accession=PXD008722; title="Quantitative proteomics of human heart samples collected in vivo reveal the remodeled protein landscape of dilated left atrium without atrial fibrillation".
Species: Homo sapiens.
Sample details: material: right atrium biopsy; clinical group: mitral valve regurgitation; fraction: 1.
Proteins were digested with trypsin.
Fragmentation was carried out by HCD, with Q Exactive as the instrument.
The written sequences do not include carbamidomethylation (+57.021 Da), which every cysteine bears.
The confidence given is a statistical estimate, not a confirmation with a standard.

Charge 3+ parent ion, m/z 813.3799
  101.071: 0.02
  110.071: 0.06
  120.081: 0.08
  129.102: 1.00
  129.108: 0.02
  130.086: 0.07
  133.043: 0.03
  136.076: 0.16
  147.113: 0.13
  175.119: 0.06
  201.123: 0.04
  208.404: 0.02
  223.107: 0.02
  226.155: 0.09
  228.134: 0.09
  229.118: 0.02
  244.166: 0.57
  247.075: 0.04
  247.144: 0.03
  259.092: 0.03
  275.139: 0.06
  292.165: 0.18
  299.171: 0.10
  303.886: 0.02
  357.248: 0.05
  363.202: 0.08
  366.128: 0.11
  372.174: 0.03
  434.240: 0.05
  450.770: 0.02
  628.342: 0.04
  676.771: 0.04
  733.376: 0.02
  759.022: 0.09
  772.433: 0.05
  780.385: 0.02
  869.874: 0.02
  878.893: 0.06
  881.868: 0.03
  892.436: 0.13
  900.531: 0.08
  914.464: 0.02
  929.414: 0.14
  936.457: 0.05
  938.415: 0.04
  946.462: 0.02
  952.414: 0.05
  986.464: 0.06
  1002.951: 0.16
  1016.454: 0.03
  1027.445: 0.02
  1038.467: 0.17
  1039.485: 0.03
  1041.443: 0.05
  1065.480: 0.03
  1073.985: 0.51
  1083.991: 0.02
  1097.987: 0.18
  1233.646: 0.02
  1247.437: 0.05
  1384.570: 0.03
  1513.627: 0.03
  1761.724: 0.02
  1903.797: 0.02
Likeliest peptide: YKAAFTECCQAADKAACLLPK + a sodium ion in place of a proton (+21.982 Da) (site open) - 0.90
Species: Homo sapiens
Measured neutral mass: 2437.118 Da
Assignments: 101.071 Q immonium, 120.081 F immonium, 129.102 y1-H2O, 130.086 y1-NH3, 133.043 C(cam) immonium, 136.076 Y immonium, 147.113 y1, 226.155 y2-H2O, 244.166 y2, 275.139 b2-NH3, 292.165 b2, 357.248 y3, 363.202 b3, 434.240 b4, 450.770 y8^2, 676.771 b11^2, 759.022 y20^3, 772.433 y7, 878.893 y15^2, 900.531 y8, 929.414 y16^2, 1002.951 y17^2, 1038.467 y18^2, 1041.443 b18^2, 1065.480 y19-NH3^2, 1073.985 y19^2, 1097.987 b19^2